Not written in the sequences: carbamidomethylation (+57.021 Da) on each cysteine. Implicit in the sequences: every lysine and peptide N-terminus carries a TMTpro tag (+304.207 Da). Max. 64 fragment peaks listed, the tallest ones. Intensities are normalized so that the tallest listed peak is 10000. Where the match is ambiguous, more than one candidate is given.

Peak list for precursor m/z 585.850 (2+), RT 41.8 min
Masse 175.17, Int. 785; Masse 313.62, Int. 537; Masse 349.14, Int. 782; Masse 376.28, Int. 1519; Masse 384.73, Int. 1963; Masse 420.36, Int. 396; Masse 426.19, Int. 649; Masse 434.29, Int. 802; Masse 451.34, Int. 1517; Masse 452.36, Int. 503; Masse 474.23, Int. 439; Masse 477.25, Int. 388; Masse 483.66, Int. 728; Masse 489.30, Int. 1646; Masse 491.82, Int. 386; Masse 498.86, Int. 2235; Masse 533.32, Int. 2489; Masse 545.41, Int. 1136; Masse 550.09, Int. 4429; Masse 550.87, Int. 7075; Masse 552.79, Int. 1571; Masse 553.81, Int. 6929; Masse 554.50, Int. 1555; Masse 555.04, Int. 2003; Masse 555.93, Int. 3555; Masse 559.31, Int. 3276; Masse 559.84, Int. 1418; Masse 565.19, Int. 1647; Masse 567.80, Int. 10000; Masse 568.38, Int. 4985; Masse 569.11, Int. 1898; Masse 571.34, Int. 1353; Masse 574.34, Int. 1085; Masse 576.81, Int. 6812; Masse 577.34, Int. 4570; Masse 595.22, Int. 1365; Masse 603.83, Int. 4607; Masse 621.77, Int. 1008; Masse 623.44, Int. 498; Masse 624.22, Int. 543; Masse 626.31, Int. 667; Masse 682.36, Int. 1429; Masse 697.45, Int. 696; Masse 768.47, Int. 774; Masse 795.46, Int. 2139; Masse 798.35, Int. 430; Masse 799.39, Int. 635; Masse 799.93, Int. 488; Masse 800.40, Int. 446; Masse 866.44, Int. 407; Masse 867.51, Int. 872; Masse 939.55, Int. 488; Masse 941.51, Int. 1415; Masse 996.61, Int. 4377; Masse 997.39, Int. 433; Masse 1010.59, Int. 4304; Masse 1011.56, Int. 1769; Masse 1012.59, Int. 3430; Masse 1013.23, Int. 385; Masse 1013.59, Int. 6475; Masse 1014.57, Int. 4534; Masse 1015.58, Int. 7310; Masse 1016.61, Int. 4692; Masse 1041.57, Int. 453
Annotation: 175.17 (y1), 474.23 (y4), 545.41 (y5), 682.36 (y6), 795.46 (y7), 376.28 (b1), 489.30 (b2), 626.31 (b3), 697.45 (b4), 768.47 (b5), 384.73 (b5 2+), 867.51 (b6), 434.29 (b6 2+), 996.61 (b7), 498.86 (b7 2+), 576.81 (precursor-H2O 2+)
Candidate peptides:
1) ALHAAVER (0.99)
Chemical formula: C45[13C]7H88N14[15N]2O14
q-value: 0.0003
Protein: cysteine-S-conjugate beta-lyase (KY5_7927c, A0A291QNB3)
Position in protein: 59-66
Species: Streptomyces formicae
Measured neutral mass: 1169.685 Da
Residues the ladder does not order: none

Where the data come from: Sample from Streptomyces formicae. Experimental condition: material: whole-cell biomass; medium: SFM agar; time: 5 days growth. Peptides were generated by digestion with trypsin. Instrument used: Orbitrap Eclipse. Fragmentation used: CID. Expect fragment mass errors of up to 0.5 m/z.